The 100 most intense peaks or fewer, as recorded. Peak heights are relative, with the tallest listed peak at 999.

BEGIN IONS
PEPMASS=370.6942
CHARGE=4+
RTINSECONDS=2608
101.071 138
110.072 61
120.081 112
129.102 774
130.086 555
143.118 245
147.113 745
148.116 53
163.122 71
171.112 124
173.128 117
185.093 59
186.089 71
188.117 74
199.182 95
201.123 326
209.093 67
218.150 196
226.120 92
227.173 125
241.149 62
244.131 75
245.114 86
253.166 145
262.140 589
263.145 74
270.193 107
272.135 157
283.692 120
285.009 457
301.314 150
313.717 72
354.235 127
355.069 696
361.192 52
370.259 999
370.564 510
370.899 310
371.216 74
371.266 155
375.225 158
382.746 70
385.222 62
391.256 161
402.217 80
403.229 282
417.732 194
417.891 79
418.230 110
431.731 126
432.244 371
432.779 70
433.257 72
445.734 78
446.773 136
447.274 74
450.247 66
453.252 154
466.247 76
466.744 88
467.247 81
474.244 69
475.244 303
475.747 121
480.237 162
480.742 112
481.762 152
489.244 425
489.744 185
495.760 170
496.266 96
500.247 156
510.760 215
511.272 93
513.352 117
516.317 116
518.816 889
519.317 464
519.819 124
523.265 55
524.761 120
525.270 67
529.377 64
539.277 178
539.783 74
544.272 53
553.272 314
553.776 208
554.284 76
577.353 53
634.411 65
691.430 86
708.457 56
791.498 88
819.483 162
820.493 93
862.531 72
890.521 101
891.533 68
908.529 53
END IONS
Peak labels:
y1: 147.113
y2: 262.140
y3: 375.225
y3++: 188.117
y4: 432.244
y11+++: 417.891
b3: 385.222
b4: 500.247
b6++: 402.217
b7++: 445.734
b8++: 489.244
b9++: 524.761
b10++: 553.272
y1-H2O: 129.102
y1-NH3: 130.086
y2-H2O: 244.131
y2-NH3: 245.114
y9-H2O++: 481.762
y10-H2O++: 539.277
b8-H2O++: 480.237
b10-H2O++: 544.272
a2: 201.123
F immonium: 120.081
y1 M+1: 148.116
y2 M+1: 263.145
b8-H2O++ M+1: 480.742
b8++ M+1: 489.744
y10-H2O++ M+1: 539.783
b10++ M+1: 553.776
Potential peptides: {"DIRDFRSSAGLDK": "secure, 99%"}
Modified residues: none | Elemental formula: C62H102N20O22 | Explained intensity: 36% | Source protein: Inositol-3-phosphate synthase 1 (Isyna1, Q9JHU9) | Protein positions: 210-222 | Protein's organism: Mus musculus | Order not fixed by the main ion series: D1-I2, F5-R6

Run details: This sample is of Mus musculus origin. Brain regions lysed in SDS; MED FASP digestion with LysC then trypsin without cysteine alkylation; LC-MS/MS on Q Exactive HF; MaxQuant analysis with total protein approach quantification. Digestion enzyme: trypsin. The instrument in this experiment was Q Exactive HF; ions were fragmented by HCD.